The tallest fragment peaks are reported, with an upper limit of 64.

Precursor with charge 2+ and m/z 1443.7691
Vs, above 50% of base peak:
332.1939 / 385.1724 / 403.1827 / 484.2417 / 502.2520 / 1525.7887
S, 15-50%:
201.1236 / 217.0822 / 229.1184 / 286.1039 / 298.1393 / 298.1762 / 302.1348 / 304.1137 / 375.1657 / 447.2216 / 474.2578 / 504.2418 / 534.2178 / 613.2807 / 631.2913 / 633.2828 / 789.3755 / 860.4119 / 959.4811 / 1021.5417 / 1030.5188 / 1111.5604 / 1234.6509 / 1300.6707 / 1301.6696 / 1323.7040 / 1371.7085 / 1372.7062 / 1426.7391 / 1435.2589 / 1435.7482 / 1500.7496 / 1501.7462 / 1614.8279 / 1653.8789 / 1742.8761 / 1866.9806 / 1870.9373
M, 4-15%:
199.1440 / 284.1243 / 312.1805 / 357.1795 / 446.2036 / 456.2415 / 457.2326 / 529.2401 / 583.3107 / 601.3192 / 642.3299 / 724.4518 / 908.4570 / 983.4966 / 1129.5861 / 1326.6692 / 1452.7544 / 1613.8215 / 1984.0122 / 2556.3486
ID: IQLTFEATLQQLEAPYNSDTVLVHR
Reliability: very likely
Chemical formula: C129H204N34O41; Intensity explained: 19%; Backbone bonds with an ion: 6 of 24; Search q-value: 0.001; Protein: Lysine-specific histone demethylase 1A (KDM1A, O60341); Position in protein: 227-251; Organism: Homo sapiens; Order not fixed by the main ion series: I1-Q11, P15-D19, T20-V23, H24-R25
Annotation: y2 = 312.18, y6 = 724.45, y11 = 1300.67, y12 = 1371.71, y13 = 1500.75, y14 = 1613.82, precursor-NH3²⁺ = 1435.26, y11 13C = 1301.67, y12 13C = 1372.71, precursor-NH3²⁺ 13C = 1435.75, y13 13C = 1501.75, y14 13C = 1614.83

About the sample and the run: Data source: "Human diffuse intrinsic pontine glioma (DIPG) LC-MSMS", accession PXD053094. organism=Homo sapiens. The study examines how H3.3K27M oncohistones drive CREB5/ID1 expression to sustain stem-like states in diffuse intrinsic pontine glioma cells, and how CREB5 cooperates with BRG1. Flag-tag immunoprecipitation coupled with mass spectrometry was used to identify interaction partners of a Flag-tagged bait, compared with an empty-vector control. Sample conditions: material: anti-Flag immunoprecipitate from whole-cell lysate; extract: Flag affinity pull-down, SDS-PAGE gel bands. For digestion, trypsin was used. Data were collected with HCD fragmentation on Q Exactive HF.